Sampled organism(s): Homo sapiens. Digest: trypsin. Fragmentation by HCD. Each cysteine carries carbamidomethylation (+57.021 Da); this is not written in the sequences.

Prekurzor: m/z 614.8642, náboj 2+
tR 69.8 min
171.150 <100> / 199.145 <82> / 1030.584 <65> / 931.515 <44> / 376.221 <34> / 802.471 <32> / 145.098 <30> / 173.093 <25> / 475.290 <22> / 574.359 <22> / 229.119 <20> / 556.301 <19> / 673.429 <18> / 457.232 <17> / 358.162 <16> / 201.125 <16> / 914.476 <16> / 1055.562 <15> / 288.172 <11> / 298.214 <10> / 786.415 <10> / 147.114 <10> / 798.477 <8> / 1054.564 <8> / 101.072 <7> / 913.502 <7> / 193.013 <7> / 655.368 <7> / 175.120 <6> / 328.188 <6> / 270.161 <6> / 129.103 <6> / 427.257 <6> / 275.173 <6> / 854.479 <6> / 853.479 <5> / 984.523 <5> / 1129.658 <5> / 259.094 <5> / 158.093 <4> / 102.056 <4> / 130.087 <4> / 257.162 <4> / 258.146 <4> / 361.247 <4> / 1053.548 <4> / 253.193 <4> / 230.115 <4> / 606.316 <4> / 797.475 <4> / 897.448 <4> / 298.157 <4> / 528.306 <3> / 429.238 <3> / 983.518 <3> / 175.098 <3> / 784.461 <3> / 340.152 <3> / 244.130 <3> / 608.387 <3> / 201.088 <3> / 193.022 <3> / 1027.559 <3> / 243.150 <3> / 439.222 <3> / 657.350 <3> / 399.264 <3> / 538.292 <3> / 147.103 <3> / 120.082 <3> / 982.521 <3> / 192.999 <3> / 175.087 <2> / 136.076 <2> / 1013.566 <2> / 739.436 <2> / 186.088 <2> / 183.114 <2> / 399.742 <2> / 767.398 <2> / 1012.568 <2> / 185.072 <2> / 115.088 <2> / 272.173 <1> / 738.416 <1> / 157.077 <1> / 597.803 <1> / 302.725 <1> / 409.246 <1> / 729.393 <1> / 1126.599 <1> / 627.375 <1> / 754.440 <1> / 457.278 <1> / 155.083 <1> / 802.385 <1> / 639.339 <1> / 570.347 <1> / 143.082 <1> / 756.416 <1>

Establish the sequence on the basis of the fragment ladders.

The precursor at m/z 614.8642, charge 2+, has a neutral mass of 1227.714 Da.

In the y series, reading runs from the C-terminus and begins at water plus a proton (19.018):
y1 147.114: +128.096 = K
y2 275.173: +128.059 = Q
y3 376.221: +101.048 = T
y4 475.290: +99.069 = V
y5 574.359: +99.069 = V
y6 673.429: +99.070 = V
y7 802.471: +129.042 = E
y8 931.515: +129.044 = tentatively E
y9 1030.584: +99.069 = V
y10 1129.658: +99.074 = V
MH+ minus the last y ion: 99.06 = V

b ladder, starting at 1.007 for a proton, read from the N-terminus:
b2 199.145: +198.138 = tentatively V + V
b3 298.214: +99.069 = V
b4 427.257: +129.043 = tentatively E
b5 556.301: +129.044 = E
b6 655.368: +99.067 = V
b7 754.440: +99.072 = V

Together the steps give VVV<129.043>EVVVTQK, with each open stretch written as its mass.

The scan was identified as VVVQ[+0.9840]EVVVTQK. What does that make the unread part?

The gap of 129.043 is Q[+0.9840], calculated 129.043.
Its calculated mass is 1227.707 Da, and the precursor gives 1227.714.

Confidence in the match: 99%
Labelled peaks: 147.114 [y1]; 275.173 [y2]; 376.221 [y3]; 475.290 [y4]; 574.359 [y5]; 673.429 [y6]; 802.471 [y7]; 931.515 [y8]; 1030.584 [y9]; 1129.658 [y10]; 199.145 [b2]; 298.214 [b3]; 427.257 [b4]; 556.301 [b5]; 655.368 [b6]; 754.440 [b7]; 129.103 [y1-H2O]; 130.087 [y1-NH3]; 257.162 [y2-H2O]; 258.146 [y2-NH3]; 457.278 [y4-H2O]; 784.461 [y7-H2O]; 913.502 [y8-H2O]; 1012.568 [y9-H2O]; 1013.566 [y9-NH3]; 409.246 [b4-H2O]; 538.292 [b5-H2O]; 171.150 [a2]; 399.264 [a4]; 528.306 [a5]; 627.375 [a6]; 183.114 [internal VT-H2O]; 201.125 [internal VT]; 229.119 [internal VQ[+0.9840]]; 230.115 [internal TQ]; 259.094 [internal Q[+0.9840]E]; 328.188 [internal VVQ[+0.9840]]; 340.152 [internal VQ[+0.9840]E-H2O]; 358.162 [internal VQ[+0.9840]E]; 457.232 [internal VVQ[+0.9840]E]; 101.072 [Imm-Q]; 102.056 [Imm-E]